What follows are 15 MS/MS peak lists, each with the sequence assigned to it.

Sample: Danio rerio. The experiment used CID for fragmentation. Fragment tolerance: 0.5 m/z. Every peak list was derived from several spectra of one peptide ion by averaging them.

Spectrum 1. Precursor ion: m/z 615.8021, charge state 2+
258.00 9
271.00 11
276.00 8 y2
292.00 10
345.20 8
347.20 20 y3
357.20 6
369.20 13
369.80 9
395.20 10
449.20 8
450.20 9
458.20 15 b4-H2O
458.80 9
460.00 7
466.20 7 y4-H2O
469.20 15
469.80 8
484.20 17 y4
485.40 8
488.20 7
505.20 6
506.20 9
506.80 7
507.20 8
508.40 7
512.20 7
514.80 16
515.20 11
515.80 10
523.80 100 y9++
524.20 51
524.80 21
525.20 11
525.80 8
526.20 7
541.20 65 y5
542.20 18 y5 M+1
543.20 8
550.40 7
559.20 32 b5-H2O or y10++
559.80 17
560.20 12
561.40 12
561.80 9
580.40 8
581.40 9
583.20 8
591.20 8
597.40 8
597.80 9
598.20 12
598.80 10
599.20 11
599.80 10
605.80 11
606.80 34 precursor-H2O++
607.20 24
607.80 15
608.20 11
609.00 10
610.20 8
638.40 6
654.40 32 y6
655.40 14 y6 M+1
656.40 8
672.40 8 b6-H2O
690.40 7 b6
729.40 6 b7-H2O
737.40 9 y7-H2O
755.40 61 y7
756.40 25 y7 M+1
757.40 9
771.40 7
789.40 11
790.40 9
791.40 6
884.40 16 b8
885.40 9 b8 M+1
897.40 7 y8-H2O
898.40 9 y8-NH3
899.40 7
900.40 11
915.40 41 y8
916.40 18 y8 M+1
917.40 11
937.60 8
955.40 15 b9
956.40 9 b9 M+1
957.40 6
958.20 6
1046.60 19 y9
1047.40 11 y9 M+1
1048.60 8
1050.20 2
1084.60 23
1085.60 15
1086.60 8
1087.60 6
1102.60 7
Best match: LAMC(+57.02)TIGHAEK - confident, 99%

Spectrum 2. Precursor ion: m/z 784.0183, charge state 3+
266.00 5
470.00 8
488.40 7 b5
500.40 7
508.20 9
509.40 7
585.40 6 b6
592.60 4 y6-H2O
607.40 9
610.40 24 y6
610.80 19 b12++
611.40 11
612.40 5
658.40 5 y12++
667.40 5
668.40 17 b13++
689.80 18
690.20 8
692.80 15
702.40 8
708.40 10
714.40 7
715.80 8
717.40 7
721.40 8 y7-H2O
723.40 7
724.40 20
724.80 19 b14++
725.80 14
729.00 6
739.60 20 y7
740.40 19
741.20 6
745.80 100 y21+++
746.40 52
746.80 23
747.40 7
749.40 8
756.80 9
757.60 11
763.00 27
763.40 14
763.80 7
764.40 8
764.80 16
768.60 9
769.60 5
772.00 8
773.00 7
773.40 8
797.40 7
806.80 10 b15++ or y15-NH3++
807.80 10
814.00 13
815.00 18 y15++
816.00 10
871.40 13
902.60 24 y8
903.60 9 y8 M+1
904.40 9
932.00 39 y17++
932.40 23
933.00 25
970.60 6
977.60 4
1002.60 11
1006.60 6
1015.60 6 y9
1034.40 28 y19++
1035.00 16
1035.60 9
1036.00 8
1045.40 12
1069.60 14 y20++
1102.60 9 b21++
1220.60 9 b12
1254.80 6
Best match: DPAGM(+15.99)PHPESGQDLYEPTHGAK - confident, 99%

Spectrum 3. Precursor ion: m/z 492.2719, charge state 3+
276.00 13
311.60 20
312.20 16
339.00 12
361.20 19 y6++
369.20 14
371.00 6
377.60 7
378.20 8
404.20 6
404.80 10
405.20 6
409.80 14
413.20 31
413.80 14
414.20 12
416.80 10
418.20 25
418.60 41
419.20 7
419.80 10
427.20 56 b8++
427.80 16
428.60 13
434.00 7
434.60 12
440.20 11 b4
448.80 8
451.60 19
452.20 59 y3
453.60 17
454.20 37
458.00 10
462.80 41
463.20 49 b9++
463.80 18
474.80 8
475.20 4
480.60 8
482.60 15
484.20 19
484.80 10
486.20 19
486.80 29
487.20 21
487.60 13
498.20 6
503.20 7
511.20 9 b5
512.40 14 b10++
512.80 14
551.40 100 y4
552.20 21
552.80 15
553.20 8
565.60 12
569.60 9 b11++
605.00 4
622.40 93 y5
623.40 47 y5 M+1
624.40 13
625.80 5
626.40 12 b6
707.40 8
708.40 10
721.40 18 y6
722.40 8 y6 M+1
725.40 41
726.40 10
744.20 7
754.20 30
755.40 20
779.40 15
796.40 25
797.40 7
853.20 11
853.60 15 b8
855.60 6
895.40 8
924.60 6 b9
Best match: KPTLADQVAVNYR - confident, 99%

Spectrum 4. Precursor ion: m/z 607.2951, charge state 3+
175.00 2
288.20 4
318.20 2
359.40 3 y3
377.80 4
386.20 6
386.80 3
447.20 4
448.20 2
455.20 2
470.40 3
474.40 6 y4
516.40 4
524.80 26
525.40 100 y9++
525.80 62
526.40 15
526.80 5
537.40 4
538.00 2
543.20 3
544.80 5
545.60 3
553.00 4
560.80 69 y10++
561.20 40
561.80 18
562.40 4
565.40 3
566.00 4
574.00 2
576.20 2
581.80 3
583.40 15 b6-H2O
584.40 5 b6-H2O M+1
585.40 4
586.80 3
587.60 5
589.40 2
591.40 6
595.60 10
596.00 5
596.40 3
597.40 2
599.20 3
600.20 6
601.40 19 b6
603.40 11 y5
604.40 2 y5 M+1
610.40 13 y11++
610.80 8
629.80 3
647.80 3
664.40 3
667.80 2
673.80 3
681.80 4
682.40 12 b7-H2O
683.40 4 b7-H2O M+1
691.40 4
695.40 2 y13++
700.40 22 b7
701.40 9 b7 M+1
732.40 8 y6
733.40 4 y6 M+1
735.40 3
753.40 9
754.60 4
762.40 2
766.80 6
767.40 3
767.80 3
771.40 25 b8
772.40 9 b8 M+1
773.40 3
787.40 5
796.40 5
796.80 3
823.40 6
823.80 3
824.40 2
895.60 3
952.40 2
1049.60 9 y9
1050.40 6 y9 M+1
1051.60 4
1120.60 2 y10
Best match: EVSDGIVAPGYEEDALR - confident, 99%

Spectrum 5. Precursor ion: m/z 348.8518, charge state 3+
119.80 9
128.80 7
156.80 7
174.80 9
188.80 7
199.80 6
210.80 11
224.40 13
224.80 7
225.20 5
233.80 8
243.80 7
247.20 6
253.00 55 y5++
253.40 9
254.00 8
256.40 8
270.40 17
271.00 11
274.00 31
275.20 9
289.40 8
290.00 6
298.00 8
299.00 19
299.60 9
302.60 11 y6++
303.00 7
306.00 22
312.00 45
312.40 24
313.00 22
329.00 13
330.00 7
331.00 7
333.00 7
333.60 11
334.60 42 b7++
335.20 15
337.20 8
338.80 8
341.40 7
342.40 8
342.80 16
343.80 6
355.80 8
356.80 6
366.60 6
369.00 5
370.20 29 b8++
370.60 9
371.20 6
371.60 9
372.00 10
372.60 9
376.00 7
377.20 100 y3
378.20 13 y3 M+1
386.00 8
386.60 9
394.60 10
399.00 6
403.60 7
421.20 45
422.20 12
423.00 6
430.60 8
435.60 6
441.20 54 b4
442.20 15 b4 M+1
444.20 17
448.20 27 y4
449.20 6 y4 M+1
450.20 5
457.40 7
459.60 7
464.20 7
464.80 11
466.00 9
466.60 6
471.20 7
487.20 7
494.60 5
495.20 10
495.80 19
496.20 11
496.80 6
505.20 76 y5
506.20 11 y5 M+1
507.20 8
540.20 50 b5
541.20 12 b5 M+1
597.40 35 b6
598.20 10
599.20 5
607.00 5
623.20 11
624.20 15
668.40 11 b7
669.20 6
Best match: HGVFVGAAMR - confident, 99%

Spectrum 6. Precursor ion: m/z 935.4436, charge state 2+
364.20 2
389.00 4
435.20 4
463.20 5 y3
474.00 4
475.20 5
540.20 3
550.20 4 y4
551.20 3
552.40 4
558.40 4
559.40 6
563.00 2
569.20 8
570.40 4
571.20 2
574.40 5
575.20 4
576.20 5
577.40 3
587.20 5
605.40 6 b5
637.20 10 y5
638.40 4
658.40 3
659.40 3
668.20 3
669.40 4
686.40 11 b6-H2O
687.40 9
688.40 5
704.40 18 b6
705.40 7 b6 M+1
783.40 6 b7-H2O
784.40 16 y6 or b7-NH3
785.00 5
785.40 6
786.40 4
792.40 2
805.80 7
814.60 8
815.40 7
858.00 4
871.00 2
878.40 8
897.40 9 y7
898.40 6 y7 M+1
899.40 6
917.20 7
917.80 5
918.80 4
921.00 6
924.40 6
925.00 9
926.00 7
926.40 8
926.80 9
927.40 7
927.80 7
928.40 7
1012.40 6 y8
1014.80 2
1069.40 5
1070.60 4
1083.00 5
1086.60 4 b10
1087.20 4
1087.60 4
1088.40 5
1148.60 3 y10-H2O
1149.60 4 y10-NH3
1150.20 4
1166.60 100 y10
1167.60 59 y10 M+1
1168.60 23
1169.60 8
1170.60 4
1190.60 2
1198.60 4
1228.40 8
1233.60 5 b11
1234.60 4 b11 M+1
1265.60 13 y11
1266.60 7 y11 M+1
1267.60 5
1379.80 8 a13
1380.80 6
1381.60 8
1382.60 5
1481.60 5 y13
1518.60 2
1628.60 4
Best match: LQFTDVPGDIFSSQC(+57.02)R - confident, 99%

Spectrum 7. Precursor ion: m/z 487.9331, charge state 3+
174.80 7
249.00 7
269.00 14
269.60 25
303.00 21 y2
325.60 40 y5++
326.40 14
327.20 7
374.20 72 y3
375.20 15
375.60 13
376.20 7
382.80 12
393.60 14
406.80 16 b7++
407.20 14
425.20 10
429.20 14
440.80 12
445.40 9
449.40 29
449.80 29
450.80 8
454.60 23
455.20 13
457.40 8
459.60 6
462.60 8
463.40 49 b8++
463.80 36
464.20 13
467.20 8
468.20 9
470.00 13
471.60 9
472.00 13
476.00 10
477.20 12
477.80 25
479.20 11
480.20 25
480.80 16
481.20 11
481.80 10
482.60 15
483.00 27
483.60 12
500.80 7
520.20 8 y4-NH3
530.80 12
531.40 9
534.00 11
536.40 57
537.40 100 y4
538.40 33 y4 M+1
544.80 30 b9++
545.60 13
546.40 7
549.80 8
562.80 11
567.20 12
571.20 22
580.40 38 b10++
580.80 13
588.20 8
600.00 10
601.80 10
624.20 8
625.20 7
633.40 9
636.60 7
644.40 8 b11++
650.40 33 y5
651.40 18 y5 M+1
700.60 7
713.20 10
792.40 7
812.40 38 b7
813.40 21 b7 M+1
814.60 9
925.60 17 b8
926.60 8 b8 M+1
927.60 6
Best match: FLHDSLVLYAQR - confident, 99%

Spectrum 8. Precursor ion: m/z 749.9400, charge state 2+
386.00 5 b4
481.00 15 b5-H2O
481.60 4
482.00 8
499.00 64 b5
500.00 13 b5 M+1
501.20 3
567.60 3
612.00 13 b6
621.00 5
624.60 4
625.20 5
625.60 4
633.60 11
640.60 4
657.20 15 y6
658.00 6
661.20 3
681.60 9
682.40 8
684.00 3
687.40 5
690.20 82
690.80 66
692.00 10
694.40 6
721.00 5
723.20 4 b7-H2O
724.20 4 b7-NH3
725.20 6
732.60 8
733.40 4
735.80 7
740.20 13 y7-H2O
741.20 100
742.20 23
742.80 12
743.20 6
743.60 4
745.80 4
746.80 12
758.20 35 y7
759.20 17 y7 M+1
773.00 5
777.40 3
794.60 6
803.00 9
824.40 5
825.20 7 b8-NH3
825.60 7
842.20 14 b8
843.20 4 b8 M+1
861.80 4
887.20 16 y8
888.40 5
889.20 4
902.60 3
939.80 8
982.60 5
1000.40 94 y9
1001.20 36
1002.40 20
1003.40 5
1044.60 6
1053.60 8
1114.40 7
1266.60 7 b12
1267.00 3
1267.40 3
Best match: LNSAIIETPITLLT - confident, 99%

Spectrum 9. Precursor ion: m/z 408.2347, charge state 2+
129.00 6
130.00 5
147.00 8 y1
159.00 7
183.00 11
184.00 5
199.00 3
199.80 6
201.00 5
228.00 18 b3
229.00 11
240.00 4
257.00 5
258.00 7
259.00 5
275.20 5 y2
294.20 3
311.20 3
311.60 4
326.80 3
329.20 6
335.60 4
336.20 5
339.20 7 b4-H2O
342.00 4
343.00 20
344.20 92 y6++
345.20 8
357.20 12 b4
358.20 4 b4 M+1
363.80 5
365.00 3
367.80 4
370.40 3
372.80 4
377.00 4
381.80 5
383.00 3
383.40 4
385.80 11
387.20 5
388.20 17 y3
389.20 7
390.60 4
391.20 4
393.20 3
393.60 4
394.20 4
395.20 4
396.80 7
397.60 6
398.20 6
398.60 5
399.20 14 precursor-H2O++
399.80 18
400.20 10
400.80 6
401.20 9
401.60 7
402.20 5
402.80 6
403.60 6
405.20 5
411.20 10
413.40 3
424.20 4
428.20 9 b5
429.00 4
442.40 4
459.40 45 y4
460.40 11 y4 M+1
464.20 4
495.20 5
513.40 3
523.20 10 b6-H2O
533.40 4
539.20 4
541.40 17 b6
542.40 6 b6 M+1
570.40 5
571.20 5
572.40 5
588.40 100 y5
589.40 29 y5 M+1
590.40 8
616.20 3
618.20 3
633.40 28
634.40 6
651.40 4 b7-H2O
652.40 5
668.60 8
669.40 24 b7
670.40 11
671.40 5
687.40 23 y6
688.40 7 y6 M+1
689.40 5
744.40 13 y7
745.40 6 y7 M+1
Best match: AGVEALQK - confident, 99%

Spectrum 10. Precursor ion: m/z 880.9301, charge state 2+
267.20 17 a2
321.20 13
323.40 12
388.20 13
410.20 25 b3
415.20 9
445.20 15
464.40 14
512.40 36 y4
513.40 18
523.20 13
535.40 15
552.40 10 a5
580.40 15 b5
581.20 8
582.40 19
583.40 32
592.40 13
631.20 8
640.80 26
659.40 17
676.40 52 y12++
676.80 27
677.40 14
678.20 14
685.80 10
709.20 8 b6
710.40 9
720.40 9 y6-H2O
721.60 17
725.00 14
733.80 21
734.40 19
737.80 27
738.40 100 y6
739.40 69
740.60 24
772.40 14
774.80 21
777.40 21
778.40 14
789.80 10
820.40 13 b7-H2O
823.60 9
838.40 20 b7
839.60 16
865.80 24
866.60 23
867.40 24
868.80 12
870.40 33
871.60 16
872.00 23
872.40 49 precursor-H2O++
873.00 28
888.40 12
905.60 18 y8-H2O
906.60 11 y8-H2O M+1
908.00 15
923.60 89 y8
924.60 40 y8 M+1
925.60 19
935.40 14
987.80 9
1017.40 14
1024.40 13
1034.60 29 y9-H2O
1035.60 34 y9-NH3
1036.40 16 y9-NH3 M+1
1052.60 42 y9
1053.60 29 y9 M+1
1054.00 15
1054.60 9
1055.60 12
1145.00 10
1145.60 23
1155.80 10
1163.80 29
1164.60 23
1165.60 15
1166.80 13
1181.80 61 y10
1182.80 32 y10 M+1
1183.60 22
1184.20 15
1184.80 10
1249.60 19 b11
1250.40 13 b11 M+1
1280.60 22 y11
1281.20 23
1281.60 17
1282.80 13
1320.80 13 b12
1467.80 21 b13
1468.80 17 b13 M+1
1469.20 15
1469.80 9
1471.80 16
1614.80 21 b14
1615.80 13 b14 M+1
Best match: FFDAVEEGKPEAFFK - confident, 99%

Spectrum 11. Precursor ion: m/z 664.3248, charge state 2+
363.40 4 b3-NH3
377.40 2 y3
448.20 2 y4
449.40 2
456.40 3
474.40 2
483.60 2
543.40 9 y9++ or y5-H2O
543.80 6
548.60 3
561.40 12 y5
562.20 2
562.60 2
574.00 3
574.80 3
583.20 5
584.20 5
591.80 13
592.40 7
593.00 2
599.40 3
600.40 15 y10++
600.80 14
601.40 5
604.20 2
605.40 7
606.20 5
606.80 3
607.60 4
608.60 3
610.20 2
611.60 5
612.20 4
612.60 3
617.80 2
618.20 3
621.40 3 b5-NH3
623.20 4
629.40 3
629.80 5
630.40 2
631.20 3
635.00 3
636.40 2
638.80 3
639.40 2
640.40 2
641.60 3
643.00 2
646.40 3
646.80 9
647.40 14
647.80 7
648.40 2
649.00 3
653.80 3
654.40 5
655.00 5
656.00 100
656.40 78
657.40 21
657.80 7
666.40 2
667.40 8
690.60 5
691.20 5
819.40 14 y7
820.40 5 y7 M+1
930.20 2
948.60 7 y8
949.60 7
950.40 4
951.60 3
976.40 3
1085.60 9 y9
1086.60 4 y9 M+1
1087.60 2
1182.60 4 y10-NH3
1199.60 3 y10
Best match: KNHEEELAAMR - confident, 99%

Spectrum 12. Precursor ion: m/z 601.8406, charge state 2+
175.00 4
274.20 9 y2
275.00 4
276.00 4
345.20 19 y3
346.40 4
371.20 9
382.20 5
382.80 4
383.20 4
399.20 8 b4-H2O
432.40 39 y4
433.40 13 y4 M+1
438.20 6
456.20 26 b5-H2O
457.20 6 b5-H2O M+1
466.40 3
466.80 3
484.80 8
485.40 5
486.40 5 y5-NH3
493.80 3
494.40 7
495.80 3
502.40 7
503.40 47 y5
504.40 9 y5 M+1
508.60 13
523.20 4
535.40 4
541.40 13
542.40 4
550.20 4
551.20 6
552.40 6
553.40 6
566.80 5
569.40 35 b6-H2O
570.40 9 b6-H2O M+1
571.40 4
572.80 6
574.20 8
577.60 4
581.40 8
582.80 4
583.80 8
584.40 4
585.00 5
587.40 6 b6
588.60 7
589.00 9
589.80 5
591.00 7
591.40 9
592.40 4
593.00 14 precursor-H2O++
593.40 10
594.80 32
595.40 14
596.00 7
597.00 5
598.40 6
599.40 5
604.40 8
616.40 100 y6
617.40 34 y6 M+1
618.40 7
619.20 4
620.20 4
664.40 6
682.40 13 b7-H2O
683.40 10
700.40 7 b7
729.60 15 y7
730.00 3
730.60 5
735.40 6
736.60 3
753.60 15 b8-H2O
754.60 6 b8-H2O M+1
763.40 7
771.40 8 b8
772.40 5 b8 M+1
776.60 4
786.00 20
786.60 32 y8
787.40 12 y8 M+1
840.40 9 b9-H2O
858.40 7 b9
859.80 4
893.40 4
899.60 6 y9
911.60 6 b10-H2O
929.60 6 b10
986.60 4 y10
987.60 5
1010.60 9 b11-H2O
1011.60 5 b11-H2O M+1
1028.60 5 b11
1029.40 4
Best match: ESSIGILASAVR - confident, 99%

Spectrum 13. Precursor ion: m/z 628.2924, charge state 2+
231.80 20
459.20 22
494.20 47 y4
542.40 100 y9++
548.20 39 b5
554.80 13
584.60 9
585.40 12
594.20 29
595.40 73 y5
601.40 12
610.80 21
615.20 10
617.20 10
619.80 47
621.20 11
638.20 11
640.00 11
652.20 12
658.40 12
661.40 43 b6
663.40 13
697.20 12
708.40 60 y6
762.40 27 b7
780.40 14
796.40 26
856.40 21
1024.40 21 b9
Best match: GDPMFLTFDGR - confident, 99%

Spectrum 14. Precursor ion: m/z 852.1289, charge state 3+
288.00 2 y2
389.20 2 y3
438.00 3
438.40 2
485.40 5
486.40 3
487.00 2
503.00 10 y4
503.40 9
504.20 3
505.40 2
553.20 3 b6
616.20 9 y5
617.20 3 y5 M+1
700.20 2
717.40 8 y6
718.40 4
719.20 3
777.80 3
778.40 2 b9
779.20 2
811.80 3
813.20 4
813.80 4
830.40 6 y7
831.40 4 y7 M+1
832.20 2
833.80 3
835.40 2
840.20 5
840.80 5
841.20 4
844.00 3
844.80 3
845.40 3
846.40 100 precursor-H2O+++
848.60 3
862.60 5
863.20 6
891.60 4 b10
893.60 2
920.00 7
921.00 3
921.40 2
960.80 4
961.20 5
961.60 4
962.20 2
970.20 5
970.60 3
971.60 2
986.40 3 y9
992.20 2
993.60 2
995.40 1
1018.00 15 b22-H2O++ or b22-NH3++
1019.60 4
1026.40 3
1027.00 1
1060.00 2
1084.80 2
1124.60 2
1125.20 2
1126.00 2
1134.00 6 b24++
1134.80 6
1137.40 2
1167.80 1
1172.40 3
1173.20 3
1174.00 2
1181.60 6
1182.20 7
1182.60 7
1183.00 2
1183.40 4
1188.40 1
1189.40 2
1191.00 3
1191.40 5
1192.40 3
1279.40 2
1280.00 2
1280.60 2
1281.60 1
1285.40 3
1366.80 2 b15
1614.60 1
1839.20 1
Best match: IPAGVDPGAITSSLSSDGVLTINTLR - confident, 99%

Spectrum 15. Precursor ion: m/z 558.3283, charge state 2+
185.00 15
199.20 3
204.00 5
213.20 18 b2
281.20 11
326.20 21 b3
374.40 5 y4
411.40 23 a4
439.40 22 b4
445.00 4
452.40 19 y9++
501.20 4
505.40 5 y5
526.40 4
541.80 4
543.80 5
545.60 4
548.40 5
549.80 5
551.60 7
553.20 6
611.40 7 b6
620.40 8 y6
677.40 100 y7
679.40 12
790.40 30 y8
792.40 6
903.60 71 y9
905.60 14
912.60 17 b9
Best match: LVLLGDMAVGK - confident, 99%